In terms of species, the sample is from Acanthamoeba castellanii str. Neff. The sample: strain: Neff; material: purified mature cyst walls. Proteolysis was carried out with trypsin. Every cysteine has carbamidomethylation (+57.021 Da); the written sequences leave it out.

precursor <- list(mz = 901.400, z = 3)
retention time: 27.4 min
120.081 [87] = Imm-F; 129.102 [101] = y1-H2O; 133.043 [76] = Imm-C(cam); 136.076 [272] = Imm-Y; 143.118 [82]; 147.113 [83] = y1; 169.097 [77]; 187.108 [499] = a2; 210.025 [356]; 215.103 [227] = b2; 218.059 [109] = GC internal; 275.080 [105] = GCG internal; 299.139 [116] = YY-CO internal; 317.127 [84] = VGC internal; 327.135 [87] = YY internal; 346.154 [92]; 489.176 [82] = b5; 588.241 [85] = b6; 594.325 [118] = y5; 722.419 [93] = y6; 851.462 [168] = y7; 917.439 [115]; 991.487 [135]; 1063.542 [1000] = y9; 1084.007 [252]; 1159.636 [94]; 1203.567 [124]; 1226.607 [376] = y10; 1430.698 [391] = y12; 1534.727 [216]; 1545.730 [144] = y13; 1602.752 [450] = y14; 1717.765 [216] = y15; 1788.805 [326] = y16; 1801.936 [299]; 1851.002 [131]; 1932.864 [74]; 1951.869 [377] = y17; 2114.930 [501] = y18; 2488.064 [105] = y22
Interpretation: DVGCGVYYADGN[Deamidated]GFYPDEKGNYLK
Chance of being right: 90%
Runners-up: n/a
Mods: deamidation on N12
Elemental formula: C121H168N28O41S
Matched intensity: 75%
Cleavages seen: 15 of 23